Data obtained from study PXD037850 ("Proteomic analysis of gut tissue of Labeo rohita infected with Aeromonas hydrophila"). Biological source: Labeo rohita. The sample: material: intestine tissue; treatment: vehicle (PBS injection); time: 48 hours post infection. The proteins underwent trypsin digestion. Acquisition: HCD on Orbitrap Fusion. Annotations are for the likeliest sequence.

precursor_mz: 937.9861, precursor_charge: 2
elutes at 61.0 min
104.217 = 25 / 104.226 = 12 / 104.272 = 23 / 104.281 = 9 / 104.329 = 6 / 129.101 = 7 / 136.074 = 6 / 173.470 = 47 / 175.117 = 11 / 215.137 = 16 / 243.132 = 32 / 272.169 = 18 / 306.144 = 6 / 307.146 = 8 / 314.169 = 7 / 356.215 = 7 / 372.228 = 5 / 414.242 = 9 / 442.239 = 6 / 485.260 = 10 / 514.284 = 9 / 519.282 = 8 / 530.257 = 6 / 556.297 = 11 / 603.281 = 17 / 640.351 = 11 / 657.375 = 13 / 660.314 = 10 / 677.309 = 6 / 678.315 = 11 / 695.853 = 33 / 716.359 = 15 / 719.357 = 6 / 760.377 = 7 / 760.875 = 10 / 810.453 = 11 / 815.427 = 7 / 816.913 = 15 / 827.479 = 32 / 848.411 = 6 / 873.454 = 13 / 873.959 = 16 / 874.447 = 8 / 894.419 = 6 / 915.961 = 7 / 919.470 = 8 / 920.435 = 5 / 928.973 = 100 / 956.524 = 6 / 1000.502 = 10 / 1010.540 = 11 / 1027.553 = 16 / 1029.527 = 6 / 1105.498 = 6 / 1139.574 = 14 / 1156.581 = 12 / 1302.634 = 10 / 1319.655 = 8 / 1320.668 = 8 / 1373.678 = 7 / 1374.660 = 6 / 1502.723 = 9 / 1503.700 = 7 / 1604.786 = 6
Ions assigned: 175.117 (y1+ +R) | 272.169 (y2+ +P) | 657.375 (y6+) | 827.479 (y8+ +GI) | 414.242 (y8++) | 956.524 (y9+ +E) | 1027.553 (y10+ +A) | 514.284 (y10++) | 1156.581 (y11+ +E) | 1319.655 (y12+ +Y) | 695.853 (y13++ +A) | 760.377 (y14++ +E) | 816.913 (y15++ +I) | 873.454 (y16++ +L) | 243.132 (b2+ +EL) | 356.215 (b3+ +I) | 485.260 (b4+ +E) | 556.297 (b5+ +A) | 719.357 (b6+ +Y) | 848.411 (b7+ +E) | 1105.498 (b10+ +AEG) | 640.351 (y6-NH3+) | 810.453 (y8-NH3+) | 1010.540 (y10-NH3+) | 1139.574 (y11-NH3+) | 1302.634 (y12-NH3+) | 1373.678 (y13-NH3+) | 1502.723 (y14-NH3+) | 215.137 (a2+) | 928.973 (parent-H2O++) | 314.169 (internal IEA) | 136.074 (imm. Y) | 760.875 (y14++ isotope) | 873.959 (y16++ isotope) | 1320.668 (y12+ isotope)
Ranking: {"ELIEAYEAEGIATGRPR": "99%"}
Modifications: none | Chemical formula: C81H131N23O28 | Calculated mass: 1873.9534 Da | Matched intensity: 63%